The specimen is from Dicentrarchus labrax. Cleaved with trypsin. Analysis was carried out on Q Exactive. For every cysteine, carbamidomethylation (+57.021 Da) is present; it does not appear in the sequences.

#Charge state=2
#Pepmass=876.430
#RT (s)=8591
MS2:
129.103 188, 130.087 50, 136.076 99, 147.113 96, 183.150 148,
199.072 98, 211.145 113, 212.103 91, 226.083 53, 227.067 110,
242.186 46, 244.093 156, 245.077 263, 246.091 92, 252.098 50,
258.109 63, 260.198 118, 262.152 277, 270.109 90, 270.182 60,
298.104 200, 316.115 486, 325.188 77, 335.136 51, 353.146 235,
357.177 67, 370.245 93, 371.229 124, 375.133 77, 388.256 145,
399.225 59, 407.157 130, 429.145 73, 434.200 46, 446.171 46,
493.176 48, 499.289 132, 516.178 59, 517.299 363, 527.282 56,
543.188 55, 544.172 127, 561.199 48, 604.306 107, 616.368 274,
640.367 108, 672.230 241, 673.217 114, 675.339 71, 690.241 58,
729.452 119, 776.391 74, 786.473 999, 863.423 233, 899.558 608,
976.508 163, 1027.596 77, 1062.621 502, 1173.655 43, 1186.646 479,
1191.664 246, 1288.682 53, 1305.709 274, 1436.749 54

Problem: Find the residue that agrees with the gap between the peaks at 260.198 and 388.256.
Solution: The match is glutamine (Q): gap 128.058, residue mass 128.059.

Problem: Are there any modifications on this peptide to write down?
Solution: The answer is no.

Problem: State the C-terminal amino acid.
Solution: K (lysine).

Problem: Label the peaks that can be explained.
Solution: 147.113 is y1 +K; 260.198 is y2 +L; 388.256 is y3 +Q; 517.299 is y4 +E; 616.368 is y5 +V; 729.452 is y6 +L; 786.473 is y7 +G; 899.558 is y8 +I; 1062.621 is y9 +Y; 1191.664 is y10 +E; 1305.709 is y11 +N; 1436.749 is y12 +M; 245.077 is b2 +ED; 316.115 is b3 +A; 561.199 is b5 +MN; 690.241 is b6 +E; 129.103 is y1-H2O; 130.087 is y1-NH3; 242.186 is y2-H2O; 370.245 is y3-H2O; 371.229 is y3-NH3; 499.289 is y4-H2O; 1173.655 is y10-H2O; 1288.682 is y11-NH3; 227.067 is b2-H2O; 298.104 is b3-H2O; 429.145 is b4-H2O; 543.188 is b5-H2O; 544.172 is b5-NH3; 672.230 is b6-H2O; 673.217 is b6-NH3; 226.083 is int. NE-H2O; 244.093 is int. NE; 246.091 is int. MN; 258.109 is int. EQ; 270.182 is int. GLV; 357.177 is int. VEQ; 375.133 is int. MNE; 399.225 is int. GLVE; 407.157 is int. NEY; 446.171 is int. AMNE; 136.076 is Y immonium

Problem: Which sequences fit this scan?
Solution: EDAMNEYIGLVEQLK
Estimated probability: 99%

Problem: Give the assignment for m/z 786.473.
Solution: m/z 786.473 = y7; the last 7 residues (GLVEQLK), charge 1+.